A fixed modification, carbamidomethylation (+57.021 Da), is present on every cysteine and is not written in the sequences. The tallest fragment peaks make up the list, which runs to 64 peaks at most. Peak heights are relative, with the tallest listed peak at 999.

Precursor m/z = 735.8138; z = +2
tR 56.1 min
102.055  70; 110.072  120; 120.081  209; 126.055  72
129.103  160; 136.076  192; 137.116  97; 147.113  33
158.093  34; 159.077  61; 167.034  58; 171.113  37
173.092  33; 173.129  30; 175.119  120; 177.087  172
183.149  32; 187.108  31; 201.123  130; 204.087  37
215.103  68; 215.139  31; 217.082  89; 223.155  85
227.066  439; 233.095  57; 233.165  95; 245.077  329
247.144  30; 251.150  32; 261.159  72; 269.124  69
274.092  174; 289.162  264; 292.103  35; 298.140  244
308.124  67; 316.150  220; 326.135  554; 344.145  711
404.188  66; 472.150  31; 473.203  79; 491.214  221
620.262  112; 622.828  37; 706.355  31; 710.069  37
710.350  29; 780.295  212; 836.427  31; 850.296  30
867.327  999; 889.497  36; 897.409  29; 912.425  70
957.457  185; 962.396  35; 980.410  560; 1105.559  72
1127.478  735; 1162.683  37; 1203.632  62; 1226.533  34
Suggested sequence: [Acetyl]-DSVFLSCSEDNR
Conf.: 99%
Elemental formula: C59H91N17O25S
Matched intensity: 71%
Backbone bonds with an ion: 9 of 11
Protein: Methylosome protein WDR77 (WDR77, Q9BQA1)
Measured neutral mass: 1469.613 Da
Order not shown by the fragments: D1-S2, S8-E9
Peak identities:
- immonium E, 102.055
- immonium F, 120.081
- y_1-17, 158.093
- int. LS-28, 173.129
- y_1, 175.119
- int. SV, 187.108
- int. LS, 201.123
- a_2, 217.082
- b_2-18, 227.066
- int. FL-28, 233.165
- b_2, 245.077
- int. VF, 247.144
- int. FL, 261.159
- y_2, 289.162
- a_3, 316.150
- b_3-18, 326.135
- b_3, 344.145
- y_3, 404.188
- b_4-18, 473.203
- b_4, 491.214
- y_5, 620.262
- y_6, 780.295
- y_7-17, 850.296
- y_7, 867.327
- y_8-18, 962.396
- y_8, 980.410
- y_9, 1127.478

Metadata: The sample is from Homo sapiens. The sample: strain: A549; material: cells; treatment: TNF-alpha; extract: FLAG-TNF receptor complex pull-down, in-gel digestion; method: SILAC labelling; fraction: 5. Digestion of the proteins employed trypsin. How were the ions fragmented? By HCD.